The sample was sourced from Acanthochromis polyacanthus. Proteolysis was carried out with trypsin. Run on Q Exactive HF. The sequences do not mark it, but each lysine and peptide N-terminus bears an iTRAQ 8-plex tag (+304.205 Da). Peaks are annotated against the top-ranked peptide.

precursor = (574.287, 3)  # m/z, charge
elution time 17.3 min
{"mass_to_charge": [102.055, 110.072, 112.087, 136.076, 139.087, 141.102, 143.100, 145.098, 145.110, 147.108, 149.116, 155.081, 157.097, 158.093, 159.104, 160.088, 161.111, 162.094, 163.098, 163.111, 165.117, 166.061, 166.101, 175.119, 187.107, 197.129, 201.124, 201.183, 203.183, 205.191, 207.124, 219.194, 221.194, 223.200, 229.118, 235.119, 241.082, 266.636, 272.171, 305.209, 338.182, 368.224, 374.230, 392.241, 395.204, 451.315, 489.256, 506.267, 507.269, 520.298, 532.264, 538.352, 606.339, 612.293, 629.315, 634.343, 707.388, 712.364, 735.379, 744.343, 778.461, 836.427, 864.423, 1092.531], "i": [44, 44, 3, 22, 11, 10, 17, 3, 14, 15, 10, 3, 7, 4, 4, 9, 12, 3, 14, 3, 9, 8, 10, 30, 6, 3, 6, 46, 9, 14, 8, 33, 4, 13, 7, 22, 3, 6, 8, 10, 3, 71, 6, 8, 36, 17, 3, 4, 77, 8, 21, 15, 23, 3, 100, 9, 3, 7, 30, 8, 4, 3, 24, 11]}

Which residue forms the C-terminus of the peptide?
Arginine, R.

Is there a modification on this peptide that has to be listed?
No modifications to list.

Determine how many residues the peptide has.
Number of residues: 12.

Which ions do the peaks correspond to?
- y1, 175.12
- y2, 338.18
- y3, 395.20
- y4, 532.26
- y4++, 266.64
- y5, 629.32
- y6, 744.34
- b1, 392.24
- b2, 507.27
- b3, 606.34
- b4, 735.38
- b5, 864.42
- b7, 1092.53
- y1-NH3, 158.09
- y5-NH3, 612.29
- b2-H2O, 489.26
- a4, 707.39
- a5, 836.43
- internal-VE-CO, 201.12
- internal-PH-CO, 207.12
- internal-VE, 229.12
- internal-PH, 235.12
- imm(E), 102.06
- imm(H), 110.07
- imm(R-NH3), 112.09
- imm(Y), 136.08

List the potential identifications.
SDVEELDPHGYR, probability 99%

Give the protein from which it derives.
Thy-1 cell surface antigen (A0A3Q1GCH5), residues 154 to 165; number of other genes with the same peptide: 1.

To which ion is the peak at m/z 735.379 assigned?
The ion observed at m/z 735.379 is b4. It represents the first 4 residues (SDVE), charge 1+.